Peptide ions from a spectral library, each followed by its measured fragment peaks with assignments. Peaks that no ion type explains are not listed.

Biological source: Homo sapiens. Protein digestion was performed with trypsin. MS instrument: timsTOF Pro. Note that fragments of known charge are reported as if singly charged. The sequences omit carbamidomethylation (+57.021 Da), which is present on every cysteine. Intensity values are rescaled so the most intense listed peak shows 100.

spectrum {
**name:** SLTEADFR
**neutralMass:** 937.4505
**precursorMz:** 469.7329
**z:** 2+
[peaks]
{263.100, 3} [int(DF)]
{302.167, 4} [b3]
{322.184, 21} [y2]
{413.200, 4} [b4-18]
{417.165, 3} [int(TEAD)]
{420.188, 6} [y3-17]
{437.217, 6} [y3]
{508.251, 43} [y4]
{619.277, 7} [y5-18]
{637.297, 43} [y5]
{738.344, 100} [y6]
}
Confidence in the match: 99%

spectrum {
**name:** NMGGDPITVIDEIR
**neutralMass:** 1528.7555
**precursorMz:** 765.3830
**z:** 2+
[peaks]
{218.097, 5} [a2]
{246.093, 5} [b2]
{475.162, 34} [b5]
{532.269, 36} [y4]
{645.348, 35} [y5]
{744.423, 31} [y6]
{756.871, 8} [p-17^2+]
{845.474, 100} [y7]
{867.407, 8} [b9-18]
{958.559, 15} [y8]
{1055.614, 93} [y9]
{1227.663, 12} [y11]
{1284.667, 29} [y12]
}
Confidence in the match: 99%